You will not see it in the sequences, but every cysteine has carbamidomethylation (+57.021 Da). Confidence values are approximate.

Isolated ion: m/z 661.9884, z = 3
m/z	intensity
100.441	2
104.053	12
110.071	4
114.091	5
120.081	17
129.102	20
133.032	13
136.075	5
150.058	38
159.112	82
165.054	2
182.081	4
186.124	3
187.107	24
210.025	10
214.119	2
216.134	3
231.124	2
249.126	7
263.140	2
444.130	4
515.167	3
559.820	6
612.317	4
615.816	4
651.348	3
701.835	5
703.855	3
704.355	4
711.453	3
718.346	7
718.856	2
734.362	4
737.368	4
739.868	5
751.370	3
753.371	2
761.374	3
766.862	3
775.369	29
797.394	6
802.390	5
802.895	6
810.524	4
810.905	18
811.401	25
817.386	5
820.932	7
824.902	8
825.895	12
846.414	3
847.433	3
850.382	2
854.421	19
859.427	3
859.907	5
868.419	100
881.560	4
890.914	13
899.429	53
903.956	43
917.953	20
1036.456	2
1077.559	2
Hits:
1) SVFGDRSTGETIRSQNVM, confident, 99%
Modifications: none | Intensity explained: 63% | Backbone bonds with an ion: 11 of 17 | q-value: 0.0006 | Protein match: T-complex protein 1 subunit alpha (TCP1, P17987) | Protein positions: 6-23 | Species: Homo sapiens | Specificity: one end was not made by the enzyme | Stretches of unproven order: S1-V2, R6-E10, S14-Q15
Ion assignments: 104.053: imm M, 120.081: imm F, 150.058: y1, 159.112: a2, 186.124: internal NV-CO, 187.107: b2, 214.119: internal NV, 249.126: y2, 703.855: b13²⁺, 704.355: b13²⁺ 13C, 734.362: y6, 739.868: y13²⁺, 797.394: y14²⁺, 802.390: b15-H2O²⁺, 802.895: b15-NH3²⁺, 811.401: b15²⁺, 817.386: y15-NH3²⁺, 825.895: y15²⁺, 847.433: y7, 859.907: b16-NH3²⁺, 868.419: b16²⁺, 890.914: y16-NH3²⁺, 899.429: y16²⁺, 917.953: b17²⁺, 1036.456: b10

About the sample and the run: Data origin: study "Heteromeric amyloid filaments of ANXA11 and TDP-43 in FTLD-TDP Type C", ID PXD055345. Organism of origin: Homo sapiens. Experimental condition: material: prefrontal cortex, sarkosyl-insoluble filament extract; clinical group: FTLD-TDP type C; extract: sarkosyl-insoluble, chymotrypsin digest; fraction: 4. enzyme=chymotrypsin. Instrument used: Q Exactive Plus. Fragmentation used: HCD.